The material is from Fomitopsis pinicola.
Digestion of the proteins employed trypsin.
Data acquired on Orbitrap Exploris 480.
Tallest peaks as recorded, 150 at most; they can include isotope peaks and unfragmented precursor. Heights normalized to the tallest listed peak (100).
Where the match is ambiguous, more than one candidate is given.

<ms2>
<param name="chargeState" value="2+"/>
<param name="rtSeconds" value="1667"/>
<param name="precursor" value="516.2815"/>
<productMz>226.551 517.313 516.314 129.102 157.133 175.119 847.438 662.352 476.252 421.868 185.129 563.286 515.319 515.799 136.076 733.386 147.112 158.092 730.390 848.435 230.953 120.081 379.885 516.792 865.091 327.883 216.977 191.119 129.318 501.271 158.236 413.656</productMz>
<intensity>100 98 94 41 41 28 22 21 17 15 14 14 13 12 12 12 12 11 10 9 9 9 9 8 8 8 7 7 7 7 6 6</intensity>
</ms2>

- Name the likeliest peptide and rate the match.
  ALNAVSPTMK
Est. probability: 0.99

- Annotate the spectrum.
  129.102 -> y1-H2O, 157.133 -> a2, 847.438 -> y8, 662.352 -> y6, 476.252 -> y4, 185.129 -> b2, 563.286 -> y5, 733.386 -> y7, 147.112 -> y1, 848.435 -> y8 13C

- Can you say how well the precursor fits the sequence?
  By calculation the m/z is 516.2813, which means an error of +0.3 ppm.

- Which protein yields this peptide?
  ClpP/crotonase (FOMPIDRAFT_1142360, S8FQA6, Fomitopsis schrenkii), residues 10 to 19.